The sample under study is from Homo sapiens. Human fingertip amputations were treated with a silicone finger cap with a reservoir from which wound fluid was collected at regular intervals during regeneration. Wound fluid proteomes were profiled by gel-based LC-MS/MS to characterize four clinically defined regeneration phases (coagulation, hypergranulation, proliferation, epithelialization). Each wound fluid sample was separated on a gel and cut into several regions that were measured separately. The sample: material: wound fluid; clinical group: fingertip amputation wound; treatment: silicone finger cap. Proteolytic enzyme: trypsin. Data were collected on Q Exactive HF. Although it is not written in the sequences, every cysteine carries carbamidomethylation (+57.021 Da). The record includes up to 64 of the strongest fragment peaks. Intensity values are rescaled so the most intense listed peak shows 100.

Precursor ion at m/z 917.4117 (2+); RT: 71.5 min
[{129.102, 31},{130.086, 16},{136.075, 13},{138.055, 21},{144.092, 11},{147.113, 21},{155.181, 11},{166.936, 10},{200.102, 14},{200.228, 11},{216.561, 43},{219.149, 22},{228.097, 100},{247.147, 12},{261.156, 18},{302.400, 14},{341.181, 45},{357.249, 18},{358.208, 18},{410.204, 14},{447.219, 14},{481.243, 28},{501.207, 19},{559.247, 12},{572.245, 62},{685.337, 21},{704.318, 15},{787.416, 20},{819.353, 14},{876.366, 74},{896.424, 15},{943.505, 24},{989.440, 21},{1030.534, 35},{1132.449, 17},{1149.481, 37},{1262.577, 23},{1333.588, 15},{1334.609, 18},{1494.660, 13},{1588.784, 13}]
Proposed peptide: (+26)-SNLCALCIGDEQGENK (90%)
Modifications: an acetaldehyde adduct on the N-terminus | Mass error: +3.0 ppm | Share of listed intensity explained: 59% | Protein: Lactotransferrin (LTF, P02788) | Position in protein: 520-535 | Taxon: Homo sapiens | Neutral mass: 1832.809 Da | Residues whose order the peaks leave open: S1-N2, E11-Q12, G13-E14
Peak labels:
[{129.102, 31} (y_1-H2O),{130.086, 16} (y_1-NH3),{136.075, 13} (?),{138.055, 21} (?),{144.092, 11} (?),{147.113, 21} (y_1),{155.181, 11} (?),{166.936, 10} (?),{200.102, 14} (a_2),{200.228, 11} (?),{216.561, 43} (?),{219.149, 22} (?),{228.097, 100} (b_2),{247.147, 12} (?),{261.156, 18} (y_2),{302.400, 14} (?),{341.181, 45} (b_3),{357.249, 18} (?),{358.208, 18} (?),{410.204, 14} (?),{447.219, 14} (y_4),{481.243, 28} (?),{501.207, 19} (b_4),{559.247, 12} (?),{572.245, 62} (b_5),{685.337, 21} (b_6),{704.318, 15} (y_6),{787.416, 20} (?),{819.353, 14} (y_7),{876.366, 74} (y_8),{896.424, 15} (?),{943.505, 24} (?),{989.440, 21} (y_9),{1030.534, 35} (?),{1132.449, 17} (y_10-NH3),{1149.481, 37} (y_10),{1262.577, 23} (y_11),{1333.588, 15} (y_12),{1334.609, 18} (?),{1494.660, 13} (?),{1588.784, 13} (?)]